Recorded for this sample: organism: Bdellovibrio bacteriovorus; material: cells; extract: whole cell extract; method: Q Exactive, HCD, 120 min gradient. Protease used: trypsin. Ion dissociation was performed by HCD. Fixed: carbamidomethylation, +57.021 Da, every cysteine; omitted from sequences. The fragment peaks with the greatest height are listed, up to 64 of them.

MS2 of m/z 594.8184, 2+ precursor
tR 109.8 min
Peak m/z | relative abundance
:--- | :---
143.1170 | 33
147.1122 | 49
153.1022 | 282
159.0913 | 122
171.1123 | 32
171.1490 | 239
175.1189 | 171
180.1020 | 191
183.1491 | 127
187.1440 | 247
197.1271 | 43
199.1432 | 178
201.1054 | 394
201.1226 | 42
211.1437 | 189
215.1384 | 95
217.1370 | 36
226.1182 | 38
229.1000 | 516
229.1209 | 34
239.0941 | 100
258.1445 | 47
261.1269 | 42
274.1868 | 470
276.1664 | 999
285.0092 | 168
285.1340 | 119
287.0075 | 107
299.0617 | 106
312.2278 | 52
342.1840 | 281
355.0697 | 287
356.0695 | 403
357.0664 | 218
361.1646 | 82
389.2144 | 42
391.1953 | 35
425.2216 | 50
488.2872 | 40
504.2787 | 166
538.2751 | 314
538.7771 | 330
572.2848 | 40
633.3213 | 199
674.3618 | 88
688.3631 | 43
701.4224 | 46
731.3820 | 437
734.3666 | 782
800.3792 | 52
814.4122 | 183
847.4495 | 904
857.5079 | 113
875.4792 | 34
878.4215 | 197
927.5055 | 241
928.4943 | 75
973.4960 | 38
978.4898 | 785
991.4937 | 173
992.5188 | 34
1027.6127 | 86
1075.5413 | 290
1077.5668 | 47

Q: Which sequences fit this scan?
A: IPMLTELDTR
Posterior probability: 0.99

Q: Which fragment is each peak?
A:
175.1189,y(1) +R
276.1664,y(2) +T
391.1953,y(3) +D
504.2787,y(4) +L
633.3213,y(5) +E
734.3666,y(6) +T
847.4495,y(7) +L
978.4898,y(8) +M
1075.5413,y(9) +P
538.2751,y(9) 2+
211.1437,b(2) +IP
342.1840,b(3) +M
183.1491,a(2)
187.1440,internal-LT-CO
197.1271,internal-LT-H2O
201.1054,internal-PM-CO
215.1384,internal-LT
229.1000,internal-PM
538.7771,y(9) 2+ isotope

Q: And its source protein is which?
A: Carbamoyl phosphate synthase small chain (carA, Q6MPJ7, Bdellovibrio bacteriovorus), residues 100 to 109.